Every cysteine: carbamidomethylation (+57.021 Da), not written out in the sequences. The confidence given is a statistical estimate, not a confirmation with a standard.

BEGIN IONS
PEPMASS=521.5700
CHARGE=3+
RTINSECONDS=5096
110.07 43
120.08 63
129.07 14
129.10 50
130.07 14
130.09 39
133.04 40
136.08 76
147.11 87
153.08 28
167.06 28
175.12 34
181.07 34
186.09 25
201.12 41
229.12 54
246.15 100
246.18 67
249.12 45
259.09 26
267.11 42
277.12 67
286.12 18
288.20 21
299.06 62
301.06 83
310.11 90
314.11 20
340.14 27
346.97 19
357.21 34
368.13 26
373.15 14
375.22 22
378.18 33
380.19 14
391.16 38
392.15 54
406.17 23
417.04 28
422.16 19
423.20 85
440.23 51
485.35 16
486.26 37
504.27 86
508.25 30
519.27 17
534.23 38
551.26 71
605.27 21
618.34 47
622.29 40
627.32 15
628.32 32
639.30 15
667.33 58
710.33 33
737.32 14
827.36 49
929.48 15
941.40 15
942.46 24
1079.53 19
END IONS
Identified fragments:
147.11,y1 +K
246.18,y2 +V
375.22,y3 +E
504.27,y4 +E
667.33,y5 +Y
827.36,y6 +C
941.40,y7 +N
181.07,b1 +[+43.0058]-H
310.11,b2 +E
423.20,b3 +L
551.26,b4 +Q
622.29,b5 +A
129.10,y1-H2O
130.09,y1-NH3
357.21,y3-H2O
486.26,y4-H2O
534.23,b4-NH3
605.27,b5-NH3
153.08,a1
186.09,internal AN
201.12,internal EV-CO
229.12,internal EV
259.09,internal EE
422.16,internal YEE
110.07,immonium H
133.04,immonium C(cam)
136.08,immonium Y
Proposed sequence: [+43.0058]-HELQANCYEEVK - near certain
Mods: carbamylation on the N-terminus; Molecular formula: C65H99N19O24S; Theoretical neutral mass: 1561.6831 Da; Share of listed intensity explained: 51%; Cleavages seen: 11 of 11; Order taken from the database: none

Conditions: Sample species: Homo sapiens. Digestion of the proteins employed trypsin. The experiment used HCD for fragmentation.